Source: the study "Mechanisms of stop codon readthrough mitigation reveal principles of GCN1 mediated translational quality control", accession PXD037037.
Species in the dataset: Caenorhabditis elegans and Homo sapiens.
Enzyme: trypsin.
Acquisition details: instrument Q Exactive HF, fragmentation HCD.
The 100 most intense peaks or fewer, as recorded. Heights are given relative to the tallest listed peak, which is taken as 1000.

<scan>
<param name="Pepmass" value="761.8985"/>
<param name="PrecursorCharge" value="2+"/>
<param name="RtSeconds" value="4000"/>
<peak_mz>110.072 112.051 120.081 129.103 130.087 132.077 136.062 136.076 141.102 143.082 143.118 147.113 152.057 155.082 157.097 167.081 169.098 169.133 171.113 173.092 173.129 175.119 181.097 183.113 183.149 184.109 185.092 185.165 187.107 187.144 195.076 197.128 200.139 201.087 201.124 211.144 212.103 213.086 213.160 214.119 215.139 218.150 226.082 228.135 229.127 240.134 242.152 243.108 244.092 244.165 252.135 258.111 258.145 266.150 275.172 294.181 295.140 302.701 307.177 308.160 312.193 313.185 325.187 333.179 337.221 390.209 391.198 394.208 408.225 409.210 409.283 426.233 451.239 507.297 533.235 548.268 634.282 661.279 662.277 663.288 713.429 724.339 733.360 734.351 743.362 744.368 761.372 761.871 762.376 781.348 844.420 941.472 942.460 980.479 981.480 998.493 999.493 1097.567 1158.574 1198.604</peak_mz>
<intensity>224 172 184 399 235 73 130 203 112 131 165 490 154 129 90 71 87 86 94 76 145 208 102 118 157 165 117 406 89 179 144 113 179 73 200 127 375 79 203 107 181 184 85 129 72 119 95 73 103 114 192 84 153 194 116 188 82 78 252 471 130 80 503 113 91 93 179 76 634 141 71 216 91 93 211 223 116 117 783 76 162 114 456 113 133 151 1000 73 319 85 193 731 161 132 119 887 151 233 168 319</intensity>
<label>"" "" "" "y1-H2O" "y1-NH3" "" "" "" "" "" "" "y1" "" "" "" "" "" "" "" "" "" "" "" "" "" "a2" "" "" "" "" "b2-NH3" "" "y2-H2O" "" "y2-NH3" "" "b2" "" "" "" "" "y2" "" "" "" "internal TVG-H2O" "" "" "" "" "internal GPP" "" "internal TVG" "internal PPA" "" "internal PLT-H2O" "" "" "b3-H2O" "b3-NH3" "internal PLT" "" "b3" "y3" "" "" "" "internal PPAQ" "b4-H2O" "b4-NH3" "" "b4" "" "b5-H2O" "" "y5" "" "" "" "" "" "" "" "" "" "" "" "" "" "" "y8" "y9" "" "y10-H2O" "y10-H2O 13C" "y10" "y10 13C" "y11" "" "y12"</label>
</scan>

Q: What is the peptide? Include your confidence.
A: NPLTVGPPAQTNDAK, near certain